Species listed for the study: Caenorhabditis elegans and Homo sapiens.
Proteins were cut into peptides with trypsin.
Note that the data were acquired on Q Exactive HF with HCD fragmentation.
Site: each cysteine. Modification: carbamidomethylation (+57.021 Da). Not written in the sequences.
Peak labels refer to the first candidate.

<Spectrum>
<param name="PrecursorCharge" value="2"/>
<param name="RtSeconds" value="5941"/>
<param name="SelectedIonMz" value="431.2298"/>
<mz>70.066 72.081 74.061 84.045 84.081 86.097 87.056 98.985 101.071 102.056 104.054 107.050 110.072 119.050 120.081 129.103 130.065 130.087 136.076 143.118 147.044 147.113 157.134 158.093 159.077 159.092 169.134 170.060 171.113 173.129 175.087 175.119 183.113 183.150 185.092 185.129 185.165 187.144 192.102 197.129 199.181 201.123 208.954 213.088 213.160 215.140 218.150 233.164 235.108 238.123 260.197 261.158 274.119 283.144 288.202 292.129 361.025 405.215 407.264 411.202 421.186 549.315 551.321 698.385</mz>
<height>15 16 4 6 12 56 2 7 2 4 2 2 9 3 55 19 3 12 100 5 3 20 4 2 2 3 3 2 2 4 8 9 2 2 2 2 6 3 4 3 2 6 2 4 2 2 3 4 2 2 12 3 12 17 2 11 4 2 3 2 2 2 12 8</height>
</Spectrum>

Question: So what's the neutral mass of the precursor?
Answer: Taking the proton mass 1.00728 off the m/z and then multiplying by 2 gives 860.445 Da.

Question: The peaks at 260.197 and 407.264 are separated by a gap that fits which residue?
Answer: The distance between the peaks is 147.067, which fits the residue mass of phenylalanine (F), 147.068.

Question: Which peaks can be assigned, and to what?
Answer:
147.113	y_1 +K
260.197	y_2 +L
407.264	y_3 +F
551.321	y_5 +GS
698.385	y_6 +F
129.103	y_1-H2O
130.087	y_1-NH3
283.144	a_2
233.164	int FL-CO
235.108	int SF
261.158	int FL
274.119	int FGS-H2O
292.129	int FGS
405.215	int GSFL
84.081	immonium K-NH3
86.097	immonium L/I
120.081	immonium F
136.076	immonium Y

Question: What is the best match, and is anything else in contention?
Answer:
  YFGSFLK, confident

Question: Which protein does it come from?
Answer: Germinal center kinase 1 (gck-1, H2L099, Caenorhabditis elegans), residues 95 to 101.

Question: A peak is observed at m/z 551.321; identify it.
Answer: m/z 551.321 = y_5; the last 5 residues (GSFLK), charge 1+.

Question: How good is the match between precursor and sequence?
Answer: The m/z calculates to 431.2289, so the error is +2.1 ppm.

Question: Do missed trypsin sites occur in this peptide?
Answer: It has none.